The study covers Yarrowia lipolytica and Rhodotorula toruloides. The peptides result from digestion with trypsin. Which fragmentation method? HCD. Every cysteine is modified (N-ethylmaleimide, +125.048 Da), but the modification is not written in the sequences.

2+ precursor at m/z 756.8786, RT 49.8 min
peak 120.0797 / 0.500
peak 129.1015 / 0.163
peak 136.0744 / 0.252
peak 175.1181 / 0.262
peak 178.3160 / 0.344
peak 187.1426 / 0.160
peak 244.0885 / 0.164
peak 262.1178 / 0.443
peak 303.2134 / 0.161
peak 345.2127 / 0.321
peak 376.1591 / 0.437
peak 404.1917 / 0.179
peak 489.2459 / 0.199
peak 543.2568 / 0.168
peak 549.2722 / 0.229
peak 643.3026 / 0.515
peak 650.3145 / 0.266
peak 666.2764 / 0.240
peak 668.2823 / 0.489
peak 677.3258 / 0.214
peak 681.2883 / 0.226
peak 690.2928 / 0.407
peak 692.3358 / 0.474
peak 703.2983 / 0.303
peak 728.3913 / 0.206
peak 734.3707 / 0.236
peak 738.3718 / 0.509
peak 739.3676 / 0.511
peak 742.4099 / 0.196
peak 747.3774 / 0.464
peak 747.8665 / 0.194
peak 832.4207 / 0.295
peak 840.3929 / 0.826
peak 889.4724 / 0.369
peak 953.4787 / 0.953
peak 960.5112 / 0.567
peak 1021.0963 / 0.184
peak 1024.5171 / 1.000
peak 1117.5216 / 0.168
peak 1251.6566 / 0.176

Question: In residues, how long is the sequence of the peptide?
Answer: The peptide is 13 residues long.

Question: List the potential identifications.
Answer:
1. FNNLALYQGM[+15.9949]PTK (confident, 99%)

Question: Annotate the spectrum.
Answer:
* 345.2127 = y3+
* 549.2722 = y5+
* 677.3258 = y6+
* 840.3929 = y7+
* 953.4787 = y8+
* 1024.5171 = y9+
* 1251.6566 = y11+
* 262.1178 = b2+
* 376.1591 = b3+
* 489.2459 = b4+
* 129.1015 = y1-H2O+
* 889.4724 = y8-CH4SO+
* 960.5112 = y9-CH4SO+
* 543.2568 = b5-NH3+
* 747.8665 = prec-H2O++
* 120.0797 = immonium F
* 136.0744 = immonium Y